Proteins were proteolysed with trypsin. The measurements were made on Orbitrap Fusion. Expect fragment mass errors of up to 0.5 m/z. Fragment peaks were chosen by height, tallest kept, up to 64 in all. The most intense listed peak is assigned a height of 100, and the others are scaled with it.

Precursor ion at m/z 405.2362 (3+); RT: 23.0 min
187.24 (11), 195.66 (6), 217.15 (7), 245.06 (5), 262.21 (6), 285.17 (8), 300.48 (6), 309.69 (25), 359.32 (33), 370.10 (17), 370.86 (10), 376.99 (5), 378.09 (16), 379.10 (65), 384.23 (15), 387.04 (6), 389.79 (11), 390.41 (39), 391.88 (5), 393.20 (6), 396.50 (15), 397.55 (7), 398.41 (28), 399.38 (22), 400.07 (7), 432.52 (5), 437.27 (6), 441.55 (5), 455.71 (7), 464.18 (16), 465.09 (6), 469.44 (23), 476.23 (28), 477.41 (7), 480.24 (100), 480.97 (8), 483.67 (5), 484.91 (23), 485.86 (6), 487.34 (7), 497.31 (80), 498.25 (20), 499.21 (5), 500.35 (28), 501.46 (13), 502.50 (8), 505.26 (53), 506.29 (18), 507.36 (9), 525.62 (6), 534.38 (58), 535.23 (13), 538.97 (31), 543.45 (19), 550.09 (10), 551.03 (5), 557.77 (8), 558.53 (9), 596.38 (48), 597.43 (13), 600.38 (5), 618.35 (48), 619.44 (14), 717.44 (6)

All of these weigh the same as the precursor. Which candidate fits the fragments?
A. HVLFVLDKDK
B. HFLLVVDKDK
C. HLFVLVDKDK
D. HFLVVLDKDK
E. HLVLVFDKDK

Option D, HFLVVLDKDK. Compare the matched b and y ions: 13 for A, 9 for B, 10 for C, 15 for D and 7 for E.

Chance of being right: 0.99
Explained peaks: b4 = 497.31, b9++ = 534.38, y4 = 505.26, y5 = 618.35, b5 = 596.38, y3 = 390.41, y6++ = 359.32, y9++ = 538.97, y5++ = 309.69, b4 isotope = 498.25, y4 isotope = 506.29, y5 isotope = 619.44, b5 isotope = 597.43, b2 = 285.17, y4-H2O = 487.34, y2 = 262.21, y3++ = 195.66, y6 = 717.44, y5-H2O = 600.38